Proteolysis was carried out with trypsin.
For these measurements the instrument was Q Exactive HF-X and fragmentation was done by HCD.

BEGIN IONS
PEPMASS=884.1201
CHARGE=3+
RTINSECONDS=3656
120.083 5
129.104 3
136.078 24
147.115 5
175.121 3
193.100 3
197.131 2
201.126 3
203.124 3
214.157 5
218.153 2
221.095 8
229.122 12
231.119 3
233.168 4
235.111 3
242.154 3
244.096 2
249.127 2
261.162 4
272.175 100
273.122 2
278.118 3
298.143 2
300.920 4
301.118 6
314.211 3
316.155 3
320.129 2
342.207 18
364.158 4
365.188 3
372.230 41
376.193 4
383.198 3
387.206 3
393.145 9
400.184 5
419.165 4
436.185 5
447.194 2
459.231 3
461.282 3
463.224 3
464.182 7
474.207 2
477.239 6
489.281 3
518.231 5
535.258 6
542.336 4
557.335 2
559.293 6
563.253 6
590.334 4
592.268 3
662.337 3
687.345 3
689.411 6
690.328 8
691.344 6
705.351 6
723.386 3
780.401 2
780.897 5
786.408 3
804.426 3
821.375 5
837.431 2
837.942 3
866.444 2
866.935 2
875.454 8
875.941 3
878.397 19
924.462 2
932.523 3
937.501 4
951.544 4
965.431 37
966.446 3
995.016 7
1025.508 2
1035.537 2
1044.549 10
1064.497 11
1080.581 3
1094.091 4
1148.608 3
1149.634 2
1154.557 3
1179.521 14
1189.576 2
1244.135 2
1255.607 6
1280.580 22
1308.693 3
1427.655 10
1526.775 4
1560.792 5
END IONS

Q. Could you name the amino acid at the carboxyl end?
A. Lysine (K).

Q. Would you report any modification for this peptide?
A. Yep: deamidation on N12.

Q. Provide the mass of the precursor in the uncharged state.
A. 2649.338 Da, obtained as 3 × (m/z − 1.00728).

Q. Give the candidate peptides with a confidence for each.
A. YGGDAVVDSLIN[Deamidated]HEVEYVFGIPGAK
Probability correct: 0.99

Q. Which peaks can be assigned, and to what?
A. 120.083: immonium F, 129.104: y1-H2O, 136.078: immonium Y, 147.115: y1, 193.100: a2, 201.126: y2-NH3, 218.153: y2, 221.095: b2, 244.096: internal GDA, 278.118: b3, 298.143: internal DSL-H2O, 301.118: internal GGDA, 314.211: internal SLI, 316.155: internal DSL, 342.207: internal LIN[Deamidated], 372.230: y4, 393.145: b4, 436.185: a5, 464.182: b5, 535.258: a6, 542.336: y6, 563.253: b6, 590.334: y11^2+, 689.411: y7, 723.386: y13^2+, 780.897: y14^2+, 937.501: y17^2+, 951.544: y9, 995.016: y18^2+, 1035.537: y19-H2O^2+, 1044.549: y19^2+, 1080.581: y10, 1094.091: y20^2+, 1244.135: y24^2+, 1308.693: y12, 1560.792: y14